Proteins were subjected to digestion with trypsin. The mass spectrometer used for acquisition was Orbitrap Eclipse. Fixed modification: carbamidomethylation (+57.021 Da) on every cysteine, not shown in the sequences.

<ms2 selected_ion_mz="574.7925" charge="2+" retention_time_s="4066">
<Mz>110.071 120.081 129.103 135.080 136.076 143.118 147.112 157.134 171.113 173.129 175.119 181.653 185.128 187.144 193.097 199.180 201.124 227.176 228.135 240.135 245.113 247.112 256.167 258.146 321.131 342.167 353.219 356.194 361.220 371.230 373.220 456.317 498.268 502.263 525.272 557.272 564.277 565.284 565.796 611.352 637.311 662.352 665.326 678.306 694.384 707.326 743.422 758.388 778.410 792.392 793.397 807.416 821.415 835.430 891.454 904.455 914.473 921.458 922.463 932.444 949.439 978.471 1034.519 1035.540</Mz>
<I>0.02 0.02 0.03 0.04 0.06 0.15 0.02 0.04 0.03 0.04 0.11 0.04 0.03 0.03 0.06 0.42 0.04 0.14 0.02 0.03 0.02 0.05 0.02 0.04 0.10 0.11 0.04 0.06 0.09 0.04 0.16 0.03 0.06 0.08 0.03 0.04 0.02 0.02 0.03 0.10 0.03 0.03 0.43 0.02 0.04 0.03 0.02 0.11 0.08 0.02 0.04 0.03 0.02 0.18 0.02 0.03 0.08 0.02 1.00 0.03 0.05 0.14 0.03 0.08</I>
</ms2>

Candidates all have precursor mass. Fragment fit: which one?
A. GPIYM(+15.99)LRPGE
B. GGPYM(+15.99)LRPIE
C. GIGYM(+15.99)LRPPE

Select C (GIGYM(+15.99)LRPPE). Count the b and y ions that match: 0 for A, 1 for B and 10 for C.

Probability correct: 99%
Assigned peaks: 245.113 y2, 342.167 y3, 498.268 y4, 611.352 y5, 758.388 y6, 921.458 y7, 978.471 y8, 171.113 b2, 228.135 b3, 807.416 b7, 914.473 y8-64, 743.422 b7-64, 143.118 a2, 136.076 immonium Y